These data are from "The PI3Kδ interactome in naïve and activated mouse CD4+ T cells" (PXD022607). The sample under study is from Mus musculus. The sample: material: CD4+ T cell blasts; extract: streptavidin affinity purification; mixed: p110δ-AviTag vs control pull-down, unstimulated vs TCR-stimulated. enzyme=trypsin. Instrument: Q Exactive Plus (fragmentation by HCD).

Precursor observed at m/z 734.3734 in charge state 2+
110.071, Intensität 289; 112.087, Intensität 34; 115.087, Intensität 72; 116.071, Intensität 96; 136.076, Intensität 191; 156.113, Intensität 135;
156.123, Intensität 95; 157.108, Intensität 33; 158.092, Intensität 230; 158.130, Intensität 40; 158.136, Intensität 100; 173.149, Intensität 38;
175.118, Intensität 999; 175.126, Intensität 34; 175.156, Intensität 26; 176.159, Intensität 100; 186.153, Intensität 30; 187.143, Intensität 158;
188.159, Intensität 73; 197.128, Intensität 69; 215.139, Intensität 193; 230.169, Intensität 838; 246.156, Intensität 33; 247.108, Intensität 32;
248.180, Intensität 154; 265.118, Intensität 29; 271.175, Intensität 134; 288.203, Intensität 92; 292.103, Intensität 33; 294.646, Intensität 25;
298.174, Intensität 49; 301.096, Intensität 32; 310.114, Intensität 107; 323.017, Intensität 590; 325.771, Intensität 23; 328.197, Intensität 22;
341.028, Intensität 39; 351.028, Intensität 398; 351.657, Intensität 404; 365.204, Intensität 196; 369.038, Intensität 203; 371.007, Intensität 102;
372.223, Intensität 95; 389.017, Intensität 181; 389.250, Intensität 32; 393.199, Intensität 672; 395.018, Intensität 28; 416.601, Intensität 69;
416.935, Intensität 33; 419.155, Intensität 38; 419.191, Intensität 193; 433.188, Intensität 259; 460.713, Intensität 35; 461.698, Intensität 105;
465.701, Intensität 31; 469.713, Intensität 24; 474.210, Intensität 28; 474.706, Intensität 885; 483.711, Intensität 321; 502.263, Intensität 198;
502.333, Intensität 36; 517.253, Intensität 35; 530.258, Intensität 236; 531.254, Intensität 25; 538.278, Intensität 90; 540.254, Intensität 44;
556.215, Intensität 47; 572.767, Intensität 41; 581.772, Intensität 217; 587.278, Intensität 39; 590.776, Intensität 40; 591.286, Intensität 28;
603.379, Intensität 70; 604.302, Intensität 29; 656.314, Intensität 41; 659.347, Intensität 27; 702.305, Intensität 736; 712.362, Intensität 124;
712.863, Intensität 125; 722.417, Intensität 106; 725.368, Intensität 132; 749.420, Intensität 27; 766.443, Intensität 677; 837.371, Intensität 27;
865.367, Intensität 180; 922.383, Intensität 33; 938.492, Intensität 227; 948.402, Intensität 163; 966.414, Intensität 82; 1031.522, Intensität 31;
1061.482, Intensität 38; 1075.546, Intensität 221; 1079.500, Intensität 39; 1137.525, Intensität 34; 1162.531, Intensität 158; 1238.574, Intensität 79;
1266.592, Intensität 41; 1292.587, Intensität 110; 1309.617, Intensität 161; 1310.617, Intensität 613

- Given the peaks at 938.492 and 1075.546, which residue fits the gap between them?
  Subtraction gives 137.054, which matches the residue mass of histidine (H) (137.059).

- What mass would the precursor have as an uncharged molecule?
  1466.732 Da; that is (m/z − 1.00728) times 2.

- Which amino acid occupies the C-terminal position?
  R, that is, arginine.

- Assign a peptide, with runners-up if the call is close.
  (+229.16)-M(+31.99)HGDYTLTLR
ID confidence: 90%
Could also be: none in contention

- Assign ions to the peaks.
  * 175.118 = y(1)
* 288.203 = y(2)
* 389.250 = y(3)
* 502.333 = y(4)
* 603.379 = y(5)
* 766.443 = y(6)
* 938.492 = y(8)
* 1075.546 = y(9)
* 538.278 = y(9)^2
* 393.199 = b(1)
* 530.258 = b(2)
* 587.278 = b(3)
* 702.305 = b(4)
* 865.367 = b(5)
* 433.188 = b(5)^2
* 966.414 = b(6)
* 483.711 = b(6)^2
* 1079.500 = b(7)
* 540.254 = b(7)^2
* 590.776 = b(8)^2
* 157.108 = y(1)-H2O
* 158.092 = y(1)-NH3
* 271.175 = y(2)-NH3
* 372.223 = y(3)-NH3
* 749.420 = y(6)-NH3
* 948.402 = b(6)-H2O
* 474.706 = b(6)-H2O^2
* 1061.482 = b(7)-H2O
* 1162.531 = b(8)-H2O
* 581.772 = b(8)-H2O^2
* 365.204 = a(1)
* 502.263 = a(2)
* 837.371 = a(5)
* 725.368 = precursor-H2O^2
* 187.143 = int TL-CO
* 197.128 = int TL-H2O
* 215.139 = int TL
* 247.108 = int YT-H2O
* 265.118 = int YT
* 310.114 = int HGD
* 110.071 = immonium H
* 112.087 = immonium R-NH3
* 136.076 = immonium Y
* 230.169 = tag ion

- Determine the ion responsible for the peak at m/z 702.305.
  The peak at m/z 702.305 is the ion b(4), which here means the first 4 residues (MHGD), charge 1+.

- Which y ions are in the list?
  y1, y2, y3, y4, y5, y6, y8 and y9.